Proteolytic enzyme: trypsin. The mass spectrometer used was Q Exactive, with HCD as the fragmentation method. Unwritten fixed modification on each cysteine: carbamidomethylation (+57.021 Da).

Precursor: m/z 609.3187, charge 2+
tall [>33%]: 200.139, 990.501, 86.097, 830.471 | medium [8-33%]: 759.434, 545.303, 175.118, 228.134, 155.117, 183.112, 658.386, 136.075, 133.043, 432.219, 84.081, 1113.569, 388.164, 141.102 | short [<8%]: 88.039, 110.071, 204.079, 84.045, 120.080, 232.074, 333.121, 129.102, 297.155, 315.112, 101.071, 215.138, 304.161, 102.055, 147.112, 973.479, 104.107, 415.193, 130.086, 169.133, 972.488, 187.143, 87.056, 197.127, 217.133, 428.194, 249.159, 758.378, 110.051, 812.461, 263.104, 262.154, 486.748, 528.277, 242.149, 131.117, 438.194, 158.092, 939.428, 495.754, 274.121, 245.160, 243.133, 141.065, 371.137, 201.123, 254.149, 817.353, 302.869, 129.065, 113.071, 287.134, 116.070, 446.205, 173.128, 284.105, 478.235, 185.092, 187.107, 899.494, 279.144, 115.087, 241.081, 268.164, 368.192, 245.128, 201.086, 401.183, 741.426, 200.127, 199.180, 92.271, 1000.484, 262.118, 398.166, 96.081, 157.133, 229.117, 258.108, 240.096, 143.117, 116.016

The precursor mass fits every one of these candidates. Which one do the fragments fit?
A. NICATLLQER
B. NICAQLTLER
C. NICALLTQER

It is A, NICATLLQER.

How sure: very high, 99%
Marked peaks: Imm-E-18 (84.045) | Imm-L/I (86.097) | a1 (87.056) | Imm-Q (101.071) | Imm-E (102.055) | Imm-C(cam) (133.043) | y1-17 (158.092) | y1 (175.118) | internal TL-28 (187.143) | internal TL-18 (197.127) | a2 (200.139) | internal CA-28 (204.079) | internal TL (215.138) | b2 (228.134) | internal CA (232.074) | internal QE-18 (240.096) | internal LQ (242.149) | internal QE (258.108) | internal IC (274.121) | y2-17 (287.134) | y2 (304.161) | internal CAT-18 (315.112) | internal CAT (333.121) | b3-17 (371.137) | b3 (388.164) | y3-17 (415.193) | y3 (432.219) | internal ICAT (446.205) | y8-18^2 (486.748) | y8^2 (495.754) | y4-17 (528.277) | y4 (545.303) | y5 (658.386) | y6-18 (741.426) | y6 (759.434) | y7-18 (812.461) | y7 (830.471) | y8-18 (972.488) | y8-17 (973.479) | y8 (990.501)